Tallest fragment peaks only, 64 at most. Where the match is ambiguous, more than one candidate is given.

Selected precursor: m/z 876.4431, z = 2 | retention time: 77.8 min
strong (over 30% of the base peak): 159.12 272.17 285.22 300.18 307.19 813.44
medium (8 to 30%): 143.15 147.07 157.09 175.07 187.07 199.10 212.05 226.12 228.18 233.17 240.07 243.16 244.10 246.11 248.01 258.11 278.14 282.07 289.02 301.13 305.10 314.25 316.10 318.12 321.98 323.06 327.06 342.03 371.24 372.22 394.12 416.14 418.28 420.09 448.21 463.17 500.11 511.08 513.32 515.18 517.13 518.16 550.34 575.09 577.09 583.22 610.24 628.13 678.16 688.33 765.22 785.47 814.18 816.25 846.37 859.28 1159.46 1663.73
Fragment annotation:
y1: 147.07
imm. W: 159.12
a2: 272.17
b2-H2O: 282.07
y2-H2O: 289.02
b2: 300.18
y2: 307.19
y3: 420.09
b3: 463.17
y4-H2O or y8-H2O++: 515.18
b4: 577.09
b5-NH3: 688.33
b6-H2O: 816.25
Peptide: LWYNQEKQELIC[Carbamidomethyl]K (0.95)
Chemical formula: C79H122N20O23S
Monoisotopic mass: 1750.8712 Da
Precursor error: +0.2 ppm
Intensity explained: 29%
Bond coverage: 6 of 12
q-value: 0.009
From protein: UPF0434 protein YcaR (ycaR, P0AAZ9)
Location: 18-30
Measured neutral mass: 1750.872 Da

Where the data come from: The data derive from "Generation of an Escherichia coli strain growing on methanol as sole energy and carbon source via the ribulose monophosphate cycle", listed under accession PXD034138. The material is from Escherichia coli. Sample conditions: material: cells. The digest was prepared with trypsin. Note that the instrument was Orbitrap Fusion Lumos. The fragment scans are low resolution (about ±0.5 m/z).